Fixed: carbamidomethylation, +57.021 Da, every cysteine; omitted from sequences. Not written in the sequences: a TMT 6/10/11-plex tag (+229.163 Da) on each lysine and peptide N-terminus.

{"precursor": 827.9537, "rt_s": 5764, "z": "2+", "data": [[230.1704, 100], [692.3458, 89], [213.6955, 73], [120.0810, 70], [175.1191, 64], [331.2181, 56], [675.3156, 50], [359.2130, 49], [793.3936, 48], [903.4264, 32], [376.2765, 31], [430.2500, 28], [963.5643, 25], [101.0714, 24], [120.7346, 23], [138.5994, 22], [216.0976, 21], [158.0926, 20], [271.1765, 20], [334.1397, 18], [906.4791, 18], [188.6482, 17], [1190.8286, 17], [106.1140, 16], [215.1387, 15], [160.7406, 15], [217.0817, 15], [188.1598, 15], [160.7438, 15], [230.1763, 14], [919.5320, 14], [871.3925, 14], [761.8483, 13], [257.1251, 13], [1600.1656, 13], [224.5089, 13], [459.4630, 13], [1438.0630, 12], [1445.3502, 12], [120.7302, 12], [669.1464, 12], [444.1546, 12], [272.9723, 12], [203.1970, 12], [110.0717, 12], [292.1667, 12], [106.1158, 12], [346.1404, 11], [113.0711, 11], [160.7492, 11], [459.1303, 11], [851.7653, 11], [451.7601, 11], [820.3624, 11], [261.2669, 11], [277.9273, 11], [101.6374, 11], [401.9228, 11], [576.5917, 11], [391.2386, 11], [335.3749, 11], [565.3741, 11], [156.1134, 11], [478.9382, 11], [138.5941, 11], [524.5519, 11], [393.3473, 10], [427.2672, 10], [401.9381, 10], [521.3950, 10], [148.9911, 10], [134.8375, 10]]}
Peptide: EAFDTIFSQVLR, secure
Molecular formula: C73[13C]4H120N17[15N]O22
Precursor error: -0.0 ppm
Intensity explained: 42%
Backbone bonds with an ion: 6 of 11
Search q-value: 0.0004
Source protein: Ubiquitin conjugation factor E4 B (Ube4B, Q9VK44)
Position in protein: 433-444
Observed mass: 1653.893 Da
Stretches of unproven order: F3-D4, F7-L11
What each peak is: immonium Q (101.0714); immonium F (120.0810); y1-NH3 (158.0926); y1 (175.1191); tag ion (230.1704); y2-NH3 (271.1765); a1 (331.2181); internal AFD (334.1397); b1 (359.2130); b2 (430.2500); b4 (692.3458); b5 (793.3936); b6 (906.4791); y8 (963.5643)

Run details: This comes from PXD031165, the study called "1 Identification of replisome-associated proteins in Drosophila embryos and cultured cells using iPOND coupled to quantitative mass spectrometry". Organism of origin: Drosophila melanogaster. Experimental condition: material: whole embryos; time: 3-5 h after egg laying (post-MZT); extract: iPOND streptavidin pull-down of EdU-labelled nascent chromatin; multiplexed conditions: EdU pulse and thymidine chase replicates. Digestion was done with trypsin. How were the ions fragmented? By HCD.